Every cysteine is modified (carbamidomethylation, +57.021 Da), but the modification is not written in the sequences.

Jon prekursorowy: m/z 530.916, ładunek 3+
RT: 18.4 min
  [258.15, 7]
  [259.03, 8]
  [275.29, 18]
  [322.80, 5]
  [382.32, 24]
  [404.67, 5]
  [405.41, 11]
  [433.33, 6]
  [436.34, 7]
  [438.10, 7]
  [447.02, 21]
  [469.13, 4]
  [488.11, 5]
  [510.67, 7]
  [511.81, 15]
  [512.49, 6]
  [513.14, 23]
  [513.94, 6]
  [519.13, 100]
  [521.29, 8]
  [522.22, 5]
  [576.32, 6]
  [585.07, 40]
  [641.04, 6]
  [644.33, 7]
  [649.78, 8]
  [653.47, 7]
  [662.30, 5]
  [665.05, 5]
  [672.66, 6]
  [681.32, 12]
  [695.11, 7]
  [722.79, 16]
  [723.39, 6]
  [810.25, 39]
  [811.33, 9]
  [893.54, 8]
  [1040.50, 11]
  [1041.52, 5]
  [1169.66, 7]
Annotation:
* 275.29 = y2 +KK
* 662.30 = y5 +EEE
* 382.32 = y6^2+ +T
* 447.02 = y7^2+ +E
* 585.07 = y9^2+ +FE
* 653.47 = y10^2+ +H
* 469.13 = y11^3+ +V
* 488.11 = y12^3+ +G
* 681.32 = b6-H2O
* 810.25 = b7-H2O
* 1040.50 = b9-H2O
* 649.78 = b11-H2O^2+
* 811.33 = b7-H2O M+1
* 1041.52 = b9-H2O M+1
Interpretation: EGVHFEETEEEKK - 99%
Calculated mass: 1589.7209 Da
Cleavages seen: 8 of 12
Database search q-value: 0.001
Protein: Heat shock protein 83 (HSP83, P12861)
Protein positions: 522-534
Organism: Trypanosoma brucei
Precursor neutral mass: 1589.726 Da
Stretches of unproven order: F5-E6

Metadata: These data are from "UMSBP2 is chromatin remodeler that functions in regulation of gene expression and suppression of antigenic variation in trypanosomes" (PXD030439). Species of origin: Trypanosoma brucei. Experimental condition: material: cell lysate; treatment: affinity pull-down with TbUMSBP2 bait; extract: high-salt eluate, SDS-PAGE gel band, tryptic digest. Cleavage enzyme: trypsin. Instrument = LTQ Orbitrap; fragmentation = CID. Fragment tolerance: 0.5 m/z.